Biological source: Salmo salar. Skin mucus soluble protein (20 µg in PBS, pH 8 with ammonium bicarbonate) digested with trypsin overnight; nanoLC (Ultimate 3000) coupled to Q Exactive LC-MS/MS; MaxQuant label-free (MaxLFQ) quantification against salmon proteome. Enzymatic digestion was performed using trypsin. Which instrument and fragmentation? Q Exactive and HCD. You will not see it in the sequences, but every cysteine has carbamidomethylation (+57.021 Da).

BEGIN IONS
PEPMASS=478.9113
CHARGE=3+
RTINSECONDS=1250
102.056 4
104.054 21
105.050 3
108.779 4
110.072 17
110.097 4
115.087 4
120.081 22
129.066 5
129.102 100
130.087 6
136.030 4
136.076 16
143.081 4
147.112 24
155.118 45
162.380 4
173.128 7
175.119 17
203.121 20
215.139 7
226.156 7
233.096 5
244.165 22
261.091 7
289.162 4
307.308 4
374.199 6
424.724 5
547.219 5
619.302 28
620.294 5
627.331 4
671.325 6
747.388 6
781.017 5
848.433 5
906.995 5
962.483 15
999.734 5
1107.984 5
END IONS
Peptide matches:
  VMEINTKGCLNR	99%
Modified residues: only the fixed ones | Mass error: +0.1 ppm | Explained intensity: 26% | Bonds covered: 6 of 11 | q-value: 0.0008 | Observed mass: 1433.712 Da | Residues the ladder does not order: V1-I4, G8-L10
Matched peaks:
  102.06 imm E
  104.05 imm M
  175.12 y1
  203.12 a2
  289.16 y2
  374.20 y6++
  424.72 y7++
  619.30 y5
  747.39 y6
  848.43 y7
  962.48 y8